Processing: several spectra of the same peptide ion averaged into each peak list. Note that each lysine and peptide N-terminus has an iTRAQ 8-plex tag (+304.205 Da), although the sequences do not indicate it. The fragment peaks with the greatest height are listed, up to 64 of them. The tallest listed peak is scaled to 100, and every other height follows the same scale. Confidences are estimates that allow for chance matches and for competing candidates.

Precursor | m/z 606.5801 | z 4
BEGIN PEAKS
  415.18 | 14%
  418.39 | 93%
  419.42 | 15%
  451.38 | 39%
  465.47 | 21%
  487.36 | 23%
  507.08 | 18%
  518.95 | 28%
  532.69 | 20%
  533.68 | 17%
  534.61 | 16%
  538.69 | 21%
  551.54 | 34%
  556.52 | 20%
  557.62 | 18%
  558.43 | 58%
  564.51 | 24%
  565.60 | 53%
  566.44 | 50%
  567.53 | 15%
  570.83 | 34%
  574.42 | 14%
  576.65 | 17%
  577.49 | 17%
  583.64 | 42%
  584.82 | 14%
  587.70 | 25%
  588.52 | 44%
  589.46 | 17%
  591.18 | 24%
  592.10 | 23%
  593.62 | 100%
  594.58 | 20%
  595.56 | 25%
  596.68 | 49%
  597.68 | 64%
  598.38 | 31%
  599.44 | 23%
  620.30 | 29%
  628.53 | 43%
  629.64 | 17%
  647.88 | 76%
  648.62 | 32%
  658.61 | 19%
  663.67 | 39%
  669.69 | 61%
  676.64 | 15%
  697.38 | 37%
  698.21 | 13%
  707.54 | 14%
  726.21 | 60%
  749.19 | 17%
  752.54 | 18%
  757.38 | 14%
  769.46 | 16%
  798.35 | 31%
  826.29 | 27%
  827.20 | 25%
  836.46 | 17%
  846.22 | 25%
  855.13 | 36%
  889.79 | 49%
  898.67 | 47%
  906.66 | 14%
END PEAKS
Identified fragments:
y1 +K 451.38
y4 +GED 752.54
y9^2 697.38
y10^2 +G 726.21
y11^2 +S 769.46
y12^2 +G 798.35
y13^3 +G 551.54
y14^2 +G 855.13
y15^2 +S 898.67
y17^3 +PI 669.69
b1 +L 418.39
b3 +PI 628.53
b10^2 565.60
b14^2 836.46
a2 or b8^2 487.36
b1 iso1 419.42
b3 iso1 629.64
Possible sequences:
1. LPISGGGSGVEEQRGEDK (99%)
Modified residues: only the fixed ones | Chemical formula: C88[13C]14H171N29[15N]2O36 | Calculated mass: 2422.2913 Da | Species: Arabidopsis thaliana

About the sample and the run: The origin of the sample is Arabidopsis thaliana. Fragmentation by CID. Fragments were measured at unit resolution, so match them within 0.5 m/z.